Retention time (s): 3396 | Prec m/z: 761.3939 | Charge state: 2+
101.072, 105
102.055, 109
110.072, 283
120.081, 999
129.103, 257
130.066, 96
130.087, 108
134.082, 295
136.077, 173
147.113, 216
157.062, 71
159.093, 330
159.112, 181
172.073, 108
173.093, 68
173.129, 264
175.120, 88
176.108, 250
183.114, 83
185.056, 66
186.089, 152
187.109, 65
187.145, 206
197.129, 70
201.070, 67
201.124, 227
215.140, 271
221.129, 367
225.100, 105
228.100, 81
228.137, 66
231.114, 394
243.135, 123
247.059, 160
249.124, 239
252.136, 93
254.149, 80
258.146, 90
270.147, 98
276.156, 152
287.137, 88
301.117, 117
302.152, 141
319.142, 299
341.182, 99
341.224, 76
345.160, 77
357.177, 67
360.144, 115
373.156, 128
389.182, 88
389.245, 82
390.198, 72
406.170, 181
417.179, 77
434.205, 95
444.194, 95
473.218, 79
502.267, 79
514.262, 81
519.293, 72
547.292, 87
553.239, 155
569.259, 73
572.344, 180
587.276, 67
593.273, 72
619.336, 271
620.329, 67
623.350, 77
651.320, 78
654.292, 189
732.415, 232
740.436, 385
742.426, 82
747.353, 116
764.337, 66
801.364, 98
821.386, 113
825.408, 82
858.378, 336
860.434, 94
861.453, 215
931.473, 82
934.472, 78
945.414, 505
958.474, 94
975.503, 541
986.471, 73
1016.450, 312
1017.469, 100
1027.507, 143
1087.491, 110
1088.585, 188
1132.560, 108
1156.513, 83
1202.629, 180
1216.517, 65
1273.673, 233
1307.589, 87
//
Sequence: FTANLNEITEIEK
Match confidence: 99%
Next best: nothing close
PTMs: none | Chemical formula: C67H108N16O24 | Theoretical neutral mass: 1520.7722 Da | Precursor error: +0.7 ppm | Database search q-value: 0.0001 | Protein: Oxysterol-binding protein homolog 3 (OSH3, P38713) | Protein's organism: Saccharomyces cerevisiae
Fragment matches: 102.055 (immonium E), 120.081 (immonium F), 129.103 (y1-H2O), 130.087 (y1-NH3), 147.113 (y1), 221.129 (a2), 231.114 (b2-H2O), 249.124 (b2), 258.146 (y2-H2O), 276.156 (y2), 287.137 (int. TAN), 302.152 (b3-H2O), 357.177 (int. LNE), 389.245 (y3), 417.179 (b4-NH3), 434.205 (b4), 519.293 (a5), 547.292 (b5), 619.336 (y5), 732.415 (y6), 861.453 (y7), 958.474 (y8-NH3), 975.503 (y8), 1088.585 (y9), 1202.629 (y10), 1273.673 (y11)

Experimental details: Sample species: Saccharomyces cerevisiae. The protease here was trypsin.